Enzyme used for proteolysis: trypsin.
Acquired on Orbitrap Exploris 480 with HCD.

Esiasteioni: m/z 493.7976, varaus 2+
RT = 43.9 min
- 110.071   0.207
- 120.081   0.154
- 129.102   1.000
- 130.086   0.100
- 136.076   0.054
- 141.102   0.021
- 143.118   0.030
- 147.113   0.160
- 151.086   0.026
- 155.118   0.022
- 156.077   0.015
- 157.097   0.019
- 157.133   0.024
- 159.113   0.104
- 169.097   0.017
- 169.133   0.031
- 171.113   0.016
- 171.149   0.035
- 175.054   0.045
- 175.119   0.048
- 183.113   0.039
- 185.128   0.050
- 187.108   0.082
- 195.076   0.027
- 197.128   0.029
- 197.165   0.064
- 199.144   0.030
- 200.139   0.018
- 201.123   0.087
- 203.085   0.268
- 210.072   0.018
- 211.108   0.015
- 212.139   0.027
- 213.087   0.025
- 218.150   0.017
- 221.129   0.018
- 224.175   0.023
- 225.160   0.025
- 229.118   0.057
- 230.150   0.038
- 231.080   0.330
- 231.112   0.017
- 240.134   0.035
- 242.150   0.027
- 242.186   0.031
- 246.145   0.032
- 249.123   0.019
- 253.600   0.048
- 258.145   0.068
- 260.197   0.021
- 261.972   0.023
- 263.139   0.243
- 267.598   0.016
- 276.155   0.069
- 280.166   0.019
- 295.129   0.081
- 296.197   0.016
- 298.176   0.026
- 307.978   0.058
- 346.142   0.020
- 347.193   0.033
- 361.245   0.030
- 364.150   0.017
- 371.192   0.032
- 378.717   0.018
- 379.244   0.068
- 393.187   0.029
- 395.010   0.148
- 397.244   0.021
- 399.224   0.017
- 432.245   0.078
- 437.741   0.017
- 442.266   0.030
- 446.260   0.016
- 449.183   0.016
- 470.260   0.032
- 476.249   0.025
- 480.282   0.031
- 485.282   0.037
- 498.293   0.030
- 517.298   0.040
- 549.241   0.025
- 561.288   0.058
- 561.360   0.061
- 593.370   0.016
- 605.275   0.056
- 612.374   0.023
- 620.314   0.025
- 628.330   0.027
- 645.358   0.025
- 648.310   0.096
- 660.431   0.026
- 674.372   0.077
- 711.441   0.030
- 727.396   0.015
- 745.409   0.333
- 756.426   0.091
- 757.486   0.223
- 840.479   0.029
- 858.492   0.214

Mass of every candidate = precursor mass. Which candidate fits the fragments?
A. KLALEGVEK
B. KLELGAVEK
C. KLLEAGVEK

Option: A; peptide: KLALEGVEK. Tally of matched b and y ions: 11 for A, 9 for B and 9 for C.

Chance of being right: 99%
Fragment ions:
129.102,y_1-H2O
130.086,y_1-NH3
147.113,y_1
224.175,b_2-H2O
225.160,b_2-NH3
242.186,b_2
258.145,y_2-H2O
276.155,y_2
296.197,b_3-NH3
298.176,b_6-NH3(2+)
371.192,int. ALEG
399.224,int. LEGV
432.245,y_4
485.282,precursor-NH3(2+)
561.288,y_5
612.374,b_6
674.372,y_6
711.441,b_7
727.396,y_7-H2O
745.409,y_7
840.479,b_8
858.492,y_8